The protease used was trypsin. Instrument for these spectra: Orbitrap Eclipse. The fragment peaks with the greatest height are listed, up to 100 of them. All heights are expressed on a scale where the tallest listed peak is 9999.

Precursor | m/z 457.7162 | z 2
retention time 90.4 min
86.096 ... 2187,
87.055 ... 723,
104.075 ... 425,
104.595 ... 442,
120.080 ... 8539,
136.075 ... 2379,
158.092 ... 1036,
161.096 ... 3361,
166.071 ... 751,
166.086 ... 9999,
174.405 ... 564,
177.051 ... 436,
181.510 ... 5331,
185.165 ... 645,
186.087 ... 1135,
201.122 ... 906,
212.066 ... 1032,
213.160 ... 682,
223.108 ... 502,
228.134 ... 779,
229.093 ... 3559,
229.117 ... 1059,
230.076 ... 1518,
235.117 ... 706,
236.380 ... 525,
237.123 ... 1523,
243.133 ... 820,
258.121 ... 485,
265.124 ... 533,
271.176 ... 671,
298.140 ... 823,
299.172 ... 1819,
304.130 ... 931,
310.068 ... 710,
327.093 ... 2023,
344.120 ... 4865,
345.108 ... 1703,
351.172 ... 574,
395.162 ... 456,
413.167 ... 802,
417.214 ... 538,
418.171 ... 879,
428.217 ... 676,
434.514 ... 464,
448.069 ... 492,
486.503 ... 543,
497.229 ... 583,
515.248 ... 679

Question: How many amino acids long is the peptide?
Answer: 8 residues long.

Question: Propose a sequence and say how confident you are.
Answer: NALESYAF
Probability: 99%

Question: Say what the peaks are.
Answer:
86.10,immonium L/I
87.06,a1
120.08,immonium F
136.08,immonium Y
158.09,a2
166.09,y1
186.09,b2
237.12,y2
243.13,LE internal
271.18,a3
299.17,b3
428.22,b4
497.23,b5-H2O
515.25,b5